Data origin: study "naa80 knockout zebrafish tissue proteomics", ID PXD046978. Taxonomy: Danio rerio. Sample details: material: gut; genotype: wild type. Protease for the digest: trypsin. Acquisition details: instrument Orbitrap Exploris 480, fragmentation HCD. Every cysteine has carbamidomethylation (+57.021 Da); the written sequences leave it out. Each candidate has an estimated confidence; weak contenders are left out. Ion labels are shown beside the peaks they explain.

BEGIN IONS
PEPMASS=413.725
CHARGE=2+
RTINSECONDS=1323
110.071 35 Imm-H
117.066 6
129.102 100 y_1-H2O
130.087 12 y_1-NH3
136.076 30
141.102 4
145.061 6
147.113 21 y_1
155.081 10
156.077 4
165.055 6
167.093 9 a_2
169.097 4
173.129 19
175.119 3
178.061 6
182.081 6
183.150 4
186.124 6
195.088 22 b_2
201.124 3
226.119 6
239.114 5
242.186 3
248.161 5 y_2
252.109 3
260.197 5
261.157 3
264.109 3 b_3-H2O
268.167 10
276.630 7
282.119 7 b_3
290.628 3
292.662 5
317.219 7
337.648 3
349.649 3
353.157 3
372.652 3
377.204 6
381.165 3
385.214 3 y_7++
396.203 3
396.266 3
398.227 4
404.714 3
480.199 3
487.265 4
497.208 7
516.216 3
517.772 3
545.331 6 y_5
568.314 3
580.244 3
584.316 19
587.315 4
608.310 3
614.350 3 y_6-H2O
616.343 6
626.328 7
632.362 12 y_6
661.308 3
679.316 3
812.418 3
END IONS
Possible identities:
1. GHSPSLTK	near certain
Molecular formula: C35H59N11O12 | Monoisotopic mass: 825.4345 Da | Termini: one end was not made by the enzyme | Residues the ladder does not order: P4-L6